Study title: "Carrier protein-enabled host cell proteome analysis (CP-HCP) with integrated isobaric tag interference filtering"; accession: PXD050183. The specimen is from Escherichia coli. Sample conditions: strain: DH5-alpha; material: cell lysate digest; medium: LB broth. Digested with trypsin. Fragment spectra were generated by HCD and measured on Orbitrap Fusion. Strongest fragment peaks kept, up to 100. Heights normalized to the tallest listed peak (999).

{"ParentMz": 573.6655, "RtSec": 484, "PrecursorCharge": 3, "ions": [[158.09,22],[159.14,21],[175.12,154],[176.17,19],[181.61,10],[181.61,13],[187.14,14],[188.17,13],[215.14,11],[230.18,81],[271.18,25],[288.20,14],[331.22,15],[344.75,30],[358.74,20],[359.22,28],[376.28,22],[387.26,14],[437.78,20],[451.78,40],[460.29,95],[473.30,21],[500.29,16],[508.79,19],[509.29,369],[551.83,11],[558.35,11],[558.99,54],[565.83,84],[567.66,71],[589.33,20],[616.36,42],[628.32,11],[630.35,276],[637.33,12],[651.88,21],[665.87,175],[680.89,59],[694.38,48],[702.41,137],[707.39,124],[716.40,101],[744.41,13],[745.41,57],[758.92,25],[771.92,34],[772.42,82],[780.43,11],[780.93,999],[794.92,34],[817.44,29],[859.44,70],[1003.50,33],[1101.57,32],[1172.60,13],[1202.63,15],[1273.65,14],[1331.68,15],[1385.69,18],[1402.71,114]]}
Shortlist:
1. (tmt)-EK(tmt)GEDLEATIR (near certain, 99%)
Modifications: a TMT 6/10/11-plex tag on the N-terminus and a TMT 6/10/11-plex tag on K2
Calculated monoisotopic mass: 1717.9616 Da
Precursor mass error: +7.6 ppm
Intensity explained: 49%
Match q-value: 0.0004
From protein: PFL-like enzyme TdcE (tdcE, P42632)
Residues: 213-223
Organism: Escherichia coli
Neutral mass: 1717.975 Da
Peak annotations: 158.09 (y1-NH3), 175.12 (y1), 187.14 (internal TI-CO), 215.14 (internal TI), 271.18 (y2-NH3), 288.20 (y2), 331.22 (a1), 358.74 (b2^2), 359.22 (b1), 387.26 (b3^2), 451.78 (b4^2), 460.29 (y4), 500.29 (b5-H2O^2), 509.29 (b5^2), 565.83 (b6^2), 567.66 (parent-H2O^3), 589.33 (y5), 630.35 (b7^2), 665.87 (b8^2), 680.89 (y10^2), 702.41 (y6), 707.39 (b9-H2O^2), 716.40 (b9^2), 817.44 (y7), 1003.50 (y9)